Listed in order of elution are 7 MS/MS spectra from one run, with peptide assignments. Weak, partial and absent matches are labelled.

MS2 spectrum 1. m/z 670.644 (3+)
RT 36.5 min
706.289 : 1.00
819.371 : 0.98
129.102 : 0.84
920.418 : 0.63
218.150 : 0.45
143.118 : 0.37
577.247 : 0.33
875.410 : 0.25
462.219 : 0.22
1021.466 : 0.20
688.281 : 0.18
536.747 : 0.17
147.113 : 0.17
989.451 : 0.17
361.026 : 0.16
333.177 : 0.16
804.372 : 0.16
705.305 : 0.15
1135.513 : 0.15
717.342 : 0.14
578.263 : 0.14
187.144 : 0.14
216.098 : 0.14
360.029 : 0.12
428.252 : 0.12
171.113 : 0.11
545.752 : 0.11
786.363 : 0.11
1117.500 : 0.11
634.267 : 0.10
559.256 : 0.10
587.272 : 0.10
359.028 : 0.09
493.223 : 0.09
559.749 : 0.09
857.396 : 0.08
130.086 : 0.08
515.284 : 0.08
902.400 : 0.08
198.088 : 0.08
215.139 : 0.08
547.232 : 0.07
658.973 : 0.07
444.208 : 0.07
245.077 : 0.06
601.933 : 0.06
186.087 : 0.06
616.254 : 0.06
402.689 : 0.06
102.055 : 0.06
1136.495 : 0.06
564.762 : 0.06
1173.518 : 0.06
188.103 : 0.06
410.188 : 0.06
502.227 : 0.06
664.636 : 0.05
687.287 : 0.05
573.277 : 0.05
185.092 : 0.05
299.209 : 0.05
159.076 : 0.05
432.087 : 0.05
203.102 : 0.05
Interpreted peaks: 147.113 is y1 +K, 218.150 is y2 +A, 333.177 is y3 +D, 462.219 is y4 +E, 577.247 is y5 +D, 706.289 is y6 +E, 819.371 is y7 +I, 410.188 is y7^2+, 920.418 is y8 +T, 1021.466 is y9 +T, 1135.513 is y10 +N, 171.113 is b2 +GI, 299.209 is b3 +K, 428.252 is b4 +E, 515.284 is b5 +S, 717.342 is b7 +SD, 804.372 is b8 +S, 402.689 is b8^2+, 875.410 is b9 +A, 989.451 is b10 +N, 545.752 is b11^2+ +T, 129.102 is y1-18, 130.086 is y1-17, 444.208 is y4-18, 688.281 is y6-18, 902.400 is y8-18, 502.227 is y9-18^2+, 1117.500 is y10-18, 559.256 is y10-18^2+, 559.749 is y10-17^2+, 786.363 is b8-18, 857.396 is b9-18, 536.747 is b11-18^2+, 587.272 is b12-18^2+, 143.118 is a2, 664.636 is p-18^3+, 159.076 is int. SA, 185.092 is int. TT-18, 186.087 is int. AN, 187.144 is int. TI-28, 188.103 is int. NT-28, 198.088 is int. NT-18, 203.102 is int. TT, 215.139 is int. TI, 216.098 is int. NT, 245.077 is int. ED, 102.055 is imm(E)
Putative peptide: GIKESSDSANTTIEDEDAK, very high, 99%
Share of listed intensity explained: 86%
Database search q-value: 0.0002
Neutral mass: 2008.910 Da
Order not shown by the fragments: G1-I2, S6-D7

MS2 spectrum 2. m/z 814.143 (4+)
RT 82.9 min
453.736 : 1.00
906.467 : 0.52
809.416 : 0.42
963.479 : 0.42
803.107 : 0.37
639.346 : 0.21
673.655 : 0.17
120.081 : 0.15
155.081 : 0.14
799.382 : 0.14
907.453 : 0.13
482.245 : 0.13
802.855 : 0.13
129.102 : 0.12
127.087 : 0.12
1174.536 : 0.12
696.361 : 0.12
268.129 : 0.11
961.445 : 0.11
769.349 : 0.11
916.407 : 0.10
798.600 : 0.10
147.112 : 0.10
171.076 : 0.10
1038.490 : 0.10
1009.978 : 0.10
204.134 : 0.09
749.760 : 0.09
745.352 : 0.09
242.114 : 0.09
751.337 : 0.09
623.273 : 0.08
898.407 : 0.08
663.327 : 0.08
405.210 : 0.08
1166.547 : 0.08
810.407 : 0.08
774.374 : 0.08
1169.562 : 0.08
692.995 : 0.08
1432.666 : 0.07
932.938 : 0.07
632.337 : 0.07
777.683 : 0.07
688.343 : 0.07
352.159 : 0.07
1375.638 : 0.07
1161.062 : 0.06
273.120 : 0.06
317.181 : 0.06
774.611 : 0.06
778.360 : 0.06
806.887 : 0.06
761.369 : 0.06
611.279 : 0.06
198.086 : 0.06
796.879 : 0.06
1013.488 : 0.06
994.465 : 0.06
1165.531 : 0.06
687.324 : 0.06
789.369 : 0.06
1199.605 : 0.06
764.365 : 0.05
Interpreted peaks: 147.112 is y1 +K, 204.134 is y2 +G, 639.346 is y7, 696.361 is y8 +G, 809.416 is y9 +P[+15.9949], 405.210 is y9^2+, 906.467 is y10 +P, 453.736 is y10^2+, 963.479 is y11 +G, 482.245 is y11^2+, 1169.562 is y27^2+, 1013.488 is y35^3+, 273.120 is b4, 611.279 is b8, 769.349 is b10 +TG, 916.407 is b11 +F, 799.382 is b19^2+, 932.938 is b22^2+ +PP[+15.9949]G, 1174.536 is b28^2+, 129.102 is y1-18, 1161.062 is y27-17^2+, 198.086 is b3-18, 352.159 is b5-18, 751.337 is b10-18, 898.407 is b11-18, 1165.531 is b28-18^2+, 127.087 is int. GP-28, 155.081 is int. GP, 171.076 is int. P[+15.9949]G, 242.114 is int. P[+15.9949]GA, 268.129 is int. GPP[+15.9949], 120.081 is imm(F)
Putative peptide: GSAGPP[+15.9949]GATGFP[+15.9949]GAAGRVGPP[+15.9949]GPSGNAGPP[+15.9949]GPPGP[+15.9949]AGK, very low, 25%; GSAGP[+15.9949]PGATGFP[+15.9949]GAAGRVGPP[+15.9949]GPSGNAGPP[+15.9949]GPP[+15.9949]GPAGK, very low, 10%; none of these, moderate, 65%
Neutral mass: 3252.543 Da

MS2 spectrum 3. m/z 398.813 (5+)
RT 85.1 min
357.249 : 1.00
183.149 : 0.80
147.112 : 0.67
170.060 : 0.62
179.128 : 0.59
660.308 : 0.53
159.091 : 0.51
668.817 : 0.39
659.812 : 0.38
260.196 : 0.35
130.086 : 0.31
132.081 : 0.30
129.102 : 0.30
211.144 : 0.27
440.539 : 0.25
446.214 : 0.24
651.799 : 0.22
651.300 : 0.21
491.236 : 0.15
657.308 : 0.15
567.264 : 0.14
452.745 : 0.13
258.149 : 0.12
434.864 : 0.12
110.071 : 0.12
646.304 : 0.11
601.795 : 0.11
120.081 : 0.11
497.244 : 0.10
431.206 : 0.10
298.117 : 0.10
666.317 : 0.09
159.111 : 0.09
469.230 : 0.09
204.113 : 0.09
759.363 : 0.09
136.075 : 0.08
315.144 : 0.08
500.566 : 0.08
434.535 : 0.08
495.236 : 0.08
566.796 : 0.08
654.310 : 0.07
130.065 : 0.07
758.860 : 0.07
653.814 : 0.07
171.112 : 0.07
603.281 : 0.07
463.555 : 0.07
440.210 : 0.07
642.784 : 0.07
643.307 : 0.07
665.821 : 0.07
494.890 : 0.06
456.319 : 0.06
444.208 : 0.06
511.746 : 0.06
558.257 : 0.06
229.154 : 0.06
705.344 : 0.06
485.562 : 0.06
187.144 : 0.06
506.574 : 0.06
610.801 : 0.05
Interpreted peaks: 147.112 is y1 +K, 260.196 is y2 +I, 357.249 is y3 +P, 179.128 is y3^2+, 456.319 is y4 +V, 315.144 is b2 +WQ, 668.817 is b11^2+, 446.214 is b11^3+, 129.102 is y1-18, 130.086 is y1-17, 298.117 is b2-17, 659.812 is b11-18^2+, 660.308 is b11-17^2+, 758.860 is b13-18^2+, 183.149 is int. PI-28, 211.144 is int. PI, 110.071 is imm(H), 120.081 is imm(F), 159.091 is imm(W), 759.363 is b13-18^2+ M+1
Putative peptide: WQNVHFHRSGSPTVPIK, high, 90%
Share of listed intensity explained: 59%
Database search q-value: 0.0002
Neutral mass: 1989.029 Da
Order not shown by the fragments: W1-Q2, N3-S11, P12-T13

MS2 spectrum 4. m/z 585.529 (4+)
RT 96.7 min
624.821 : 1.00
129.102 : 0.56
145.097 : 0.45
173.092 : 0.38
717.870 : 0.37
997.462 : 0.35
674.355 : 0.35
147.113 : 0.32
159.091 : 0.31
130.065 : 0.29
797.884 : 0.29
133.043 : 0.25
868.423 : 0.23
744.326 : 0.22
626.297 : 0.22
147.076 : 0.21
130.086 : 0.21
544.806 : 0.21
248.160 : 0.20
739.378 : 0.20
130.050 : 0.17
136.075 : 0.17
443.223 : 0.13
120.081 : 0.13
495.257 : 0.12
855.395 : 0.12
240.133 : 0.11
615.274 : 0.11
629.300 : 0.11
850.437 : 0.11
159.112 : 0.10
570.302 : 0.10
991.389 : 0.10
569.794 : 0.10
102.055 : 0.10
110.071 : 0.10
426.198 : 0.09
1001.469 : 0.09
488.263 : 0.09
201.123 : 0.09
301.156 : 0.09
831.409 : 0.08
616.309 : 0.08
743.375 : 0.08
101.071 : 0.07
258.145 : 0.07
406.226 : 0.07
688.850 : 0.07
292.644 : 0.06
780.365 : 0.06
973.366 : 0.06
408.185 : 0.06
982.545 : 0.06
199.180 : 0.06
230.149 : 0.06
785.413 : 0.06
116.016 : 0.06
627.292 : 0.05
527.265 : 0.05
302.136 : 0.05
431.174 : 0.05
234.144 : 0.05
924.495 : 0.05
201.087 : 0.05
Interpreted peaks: 147.113 is y1 +K, 248.160 is y2 +T, 406.226 is y4 +SA, 488.263 is y9^2+, 544.806 is y10^2+ +L, 624.821 is y11^2+ +C[+57.0215], 674.355 is y12^2+ +V, 717.870 is y13^2+ +S, 797.884 is y14^2+ +C[+57.0215], 855.395 is y15^2+ +D, 258.145 is b2 +KE, 443.223 is b4 +GQ, 629.300 is b5 +W, 744.326 is b6 +D, 991.389 is b8 +C[+57.0215]S, 129.102 is y1-18, 130.086 is y1-17, 616.309 is y11-17^2+, 240.133 is b2-18, 426.198 is b4-17, 230.149 is a2, 145.097 is int. AT-28, 173.092 is int. AT, 201.087 is int. EA, 101.071 is imm(Q), 102.055 is imm(E), 133.043 is imm(C(cam)), 159.091 is imm(W)
Putative peptide: KEGQWDC[+57.0215]SVC[+57.0215]LVRNEASATK via the M+1 peak, very high, 99%
Share of listed intensity explained: 61%
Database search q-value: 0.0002
Neutral mass: 2338.087 Da (M+1 peak)
Order not shown by the fragments: K1-E2, G3-Q4, V12-A16, S17-A18

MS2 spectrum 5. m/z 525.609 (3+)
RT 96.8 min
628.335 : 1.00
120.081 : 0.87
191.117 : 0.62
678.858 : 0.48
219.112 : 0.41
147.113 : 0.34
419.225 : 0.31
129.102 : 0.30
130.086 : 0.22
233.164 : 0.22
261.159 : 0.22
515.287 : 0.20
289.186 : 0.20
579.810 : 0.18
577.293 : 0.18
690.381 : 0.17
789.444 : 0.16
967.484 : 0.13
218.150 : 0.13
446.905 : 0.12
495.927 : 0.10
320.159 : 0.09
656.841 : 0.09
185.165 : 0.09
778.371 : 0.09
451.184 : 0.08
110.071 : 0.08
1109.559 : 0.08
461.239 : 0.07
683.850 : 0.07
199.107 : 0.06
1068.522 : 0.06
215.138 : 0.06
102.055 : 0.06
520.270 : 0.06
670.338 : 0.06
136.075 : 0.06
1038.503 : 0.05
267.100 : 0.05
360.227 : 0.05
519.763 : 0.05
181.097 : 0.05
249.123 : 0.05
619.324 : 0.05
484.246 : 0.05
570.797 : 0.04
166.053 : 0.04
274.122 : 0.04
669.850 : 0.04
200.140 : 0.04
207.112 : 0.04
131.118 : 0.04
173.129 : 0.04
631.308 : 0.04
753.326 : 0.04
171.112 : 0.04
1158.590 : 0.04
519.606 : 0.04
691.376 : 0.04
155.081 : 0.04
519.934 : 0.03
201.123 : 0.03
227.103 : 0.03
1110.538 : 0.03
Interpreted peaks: 147.113 is y1 +K, 218.150 is y2 +A, 289.186 is y3 +A, 461.239 is y5 +GD, 515.287 is y10^2+, 579.810 is y11^2+ +E, 628.335 is y12^2+ +P, 419.225 is y12^3+, 678.858 is y13^2+ +T, 219.112 is b2 +AF, 320.159 is b3 +T, 129.102 is y1-18, 130.086 is y1-17, 200.140 is y2-18, 201.123 is y2-17, 570.797 is y11-18^2+, 619.324 is y12-18^2+, 669.850 is y13-18^2+, 670.338 is b13-18^2+, 191.117 is a2, 519.606 is p-18^3+, 519.934 is p-17^3+, 171.112 is int. IG, 181.097 is int. TP-18, 199.107 is int. TP, 227.103 is int. PE, 249.123 is int. FT, 102.055 is imm(E), 120.081 is imm(F), 520.270 is p-17^3+ M+1
Putative peptide: AFTPEGERLIGDAAK, very high, 99%
Share of listed intensity explained: 69%
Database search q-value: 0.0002
Neutral mass: 1573.805 Da
Order not shown by the fragments: A1-F2, G6-I10, G11-D12

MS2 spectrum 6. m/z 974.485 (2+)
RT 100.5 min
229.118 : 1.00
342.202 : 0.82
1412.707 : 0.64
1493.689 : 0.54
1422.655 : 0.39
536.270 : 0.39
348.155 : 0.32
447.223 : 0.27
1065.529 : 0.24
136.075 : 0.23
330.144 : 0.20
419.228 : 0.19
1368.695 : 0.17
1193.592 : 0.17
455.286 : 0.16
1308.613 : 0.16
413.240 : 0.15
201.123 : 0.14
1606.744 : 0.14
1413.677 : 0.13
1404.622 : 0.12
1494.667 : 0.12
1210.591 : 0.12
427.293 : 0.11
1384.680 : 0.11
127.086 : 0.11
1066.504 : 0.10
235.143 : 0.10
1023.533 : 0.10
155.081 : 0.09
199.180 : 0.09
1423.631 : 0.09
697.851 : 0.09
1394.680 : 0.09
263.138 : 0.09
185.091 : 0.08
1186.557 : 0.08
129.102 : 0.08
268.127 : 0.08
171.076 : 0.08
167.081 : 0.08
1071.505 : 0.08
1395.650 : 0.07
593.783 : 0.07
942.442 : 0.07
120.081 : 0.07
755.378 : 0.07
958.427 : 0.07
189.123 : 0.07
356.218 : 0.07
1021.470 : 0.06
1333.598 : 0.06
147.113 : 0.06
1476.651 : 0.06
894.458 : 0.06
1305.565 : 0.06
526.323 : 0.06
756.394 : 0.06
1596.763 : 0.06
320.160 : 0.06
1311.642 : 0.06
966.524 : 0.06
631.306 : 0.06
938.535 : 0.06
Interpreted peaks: 189.123 is y2 +VA, 536.270 is y5 +PSY, 894.458 is y8 +RTT, 1065.529 is y10 +GN, 1193.592 is y11 +Q, 1308.613 is y12 +D, 1422.655 is y13 +N, 1493.689 is y14 +A, 229.118 is b2 +VE, 342.202 is b3 +I, 455.286 is b4 +I, 526.323 is b5 +A, 1412.707 is b13, 697.851 is b13-18^2+, 201.123 is a2, 427.293 is a4, 167.081 is int. PS-18, 185.091 is int. PS, 235.143 is int. YV-28, 263.138 is int. YV, 330.144 is int. PSY-18, 348.155 is int. PSY, 356.218 is int. EII, 447.223 is int. PSYV, 136.075 is imm(Y)
Putative peptide: VEIIANDQGNRTTPSYVA, moderate, 75%; VEILANDQGNRTTPSYVA, very low, 20%
Neutral mass: 1946.955 Da

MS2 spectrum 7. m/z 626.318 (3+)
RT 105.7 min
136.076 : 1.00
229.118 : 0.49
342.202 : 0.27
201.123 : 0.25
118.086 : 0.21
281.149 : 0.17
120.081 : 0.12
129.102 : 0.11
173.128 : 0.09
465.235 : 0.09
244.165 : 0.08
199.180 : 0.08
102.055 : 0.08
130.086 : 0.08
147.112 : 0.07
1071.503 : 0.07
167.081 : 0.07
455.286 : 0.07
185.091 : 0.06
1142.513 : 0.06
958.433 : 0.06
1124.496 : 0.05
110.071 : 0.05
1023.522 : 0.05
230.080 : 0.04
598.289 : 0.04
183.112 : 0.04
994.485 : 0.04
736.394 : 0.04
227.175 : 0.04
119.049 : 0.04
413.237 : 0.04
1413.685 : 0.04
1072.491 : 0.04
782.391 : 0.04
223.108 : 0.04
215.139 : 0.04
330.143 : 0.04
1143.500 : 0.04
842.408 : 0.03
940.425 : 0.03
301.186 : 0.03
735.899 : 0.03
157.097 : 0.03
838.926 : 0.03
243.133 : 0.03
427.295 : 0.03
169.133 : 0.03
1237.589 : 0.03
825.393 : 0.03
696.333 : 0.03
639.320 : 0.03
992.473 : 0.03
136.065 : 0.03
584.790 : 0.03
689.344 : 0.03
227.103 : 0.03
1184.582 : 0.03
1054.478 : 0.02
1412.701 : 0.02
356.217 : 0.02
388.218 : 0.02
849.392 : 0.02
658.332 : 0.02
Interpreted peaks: 118.086 is y1 +V, 281.149 is y2 +Y, 465.235 is y4 +PS, 994.485 is y9, 1237.589 is y11 +DQ, 229.118 is b2 +VE, 342.202 is b3 +I, 455.286 is b4 +I, 1412.701 is b13, 201.123 is a2, 157.097 is int. PS-28, 167.081 is int. PS-18, 185.091 is int. PS, 199.180 is int. II-28, 215.139 is int. EI-28, 227.175 is int. II, 243.133 is int. EI, 356.217 is int. EII, 102.055 is imm(E), 136.076 is imm(Y)
Putative peptide: VEIIANDQGNRTTPSYV, moderate, 75%; VEILANDQGNRTTPSYV, very low, 20%
Neutral mass: 1875.932 Da

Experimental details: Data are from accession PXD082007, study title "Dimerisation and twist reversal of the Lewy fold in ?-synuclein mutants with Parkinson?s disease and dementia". The sample analysed here came from Homo sapiens. Experimental condition: material: brain; extract: sarkosyl-insoluble fraction; method: label-free LC-MS/MS, Q Exactive Plus. The proteins underwent trypsin digestion. Fragmentation technique: HCD.